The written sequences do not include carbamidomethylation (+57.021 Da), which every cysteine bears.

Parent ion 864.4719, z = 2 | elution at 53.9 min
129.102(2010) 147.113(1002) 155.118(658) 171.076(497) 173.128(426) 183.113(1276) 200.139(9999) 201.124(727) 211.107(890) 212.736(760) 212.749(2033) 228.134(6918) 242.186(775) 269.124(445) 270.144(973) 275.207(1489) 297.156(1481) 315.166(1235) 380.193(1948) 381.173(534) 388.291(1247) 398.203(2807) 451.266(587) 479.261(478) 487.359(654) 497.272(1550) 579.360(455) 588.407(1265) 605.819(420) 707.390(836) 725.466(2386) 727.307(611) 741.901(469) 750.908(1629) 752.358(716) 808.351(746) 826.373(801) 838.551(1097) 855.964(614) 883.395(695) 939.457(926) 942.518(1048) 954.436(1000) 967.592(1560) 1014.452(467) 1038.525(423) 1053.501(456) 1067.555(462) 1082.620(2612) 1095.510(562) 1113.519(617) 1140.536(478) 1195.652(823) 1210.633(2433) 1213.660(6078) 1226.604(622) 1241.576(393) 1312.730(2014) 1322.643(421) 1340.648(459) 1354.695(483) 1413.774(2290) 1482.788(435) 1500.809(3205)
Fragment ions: y1+ +K 147.113, y2+ +K 275.207, y3+ +L 388.291, y4+ +V 487.359, y5+ +T 588.407, y6+ +H 725.466, y7+ +I 838.551, y8+ +E 967.592, y9+ +D 1082.620, y10+ +M 1213.660, y11+ +V 1312.730, y12+ +T 1413.774, y12++ 707.390, y13+ +S 1500.809, y13++ 750.908, b2+ +NL 228.134, b3+ +S 315.166, b10+ 1140.536, b11+ +T 1241.576, b12+ +V 1340.648, y1-H2O+ 129.102, y10-H2O+ 1195.652, y13-H2O+ 1482.788, y13-H2O++ 741.901, b2-NH3+ 211.107, b3-H2O+ 297.156, b4-H2O+ 398.203, b5-H2O+ 497.272, b12-H2O+ 1322.643, a2+ 200.139, p-NH3++ 855.964, internal LS-CO 173.128, internal LS-H2O 183.113, internal LS 201.124, internal LK 242.186, internal EIH 380.193, internal IHTV 451.266
Plausible peptides:
* NLSTVMDEIHTVLKK	0.99
Formula: C75H130N20O24S | Monoisotopic mass: 1726.9288 Da | Precursor mass error: +0.3 ppm | Backbone bonds with an ion: 13 of 14 | Source protein: Cell division cycle and apoptosis regulator protein 1 (CCAR1, Q8IX12) | Species: Homo sapiens | Observed mass: 1726.929 Da | Order taken from the database: N1-L2

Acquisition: The sample: material: SDS-PAGE gel band of immunoprecipitate; treatment: immunoprecipitation with monoclonal antibody; extract: antibody pull-down, in-gel digest. Enzymatic digestion was performed using trypsin. Fragmentation used: HCD.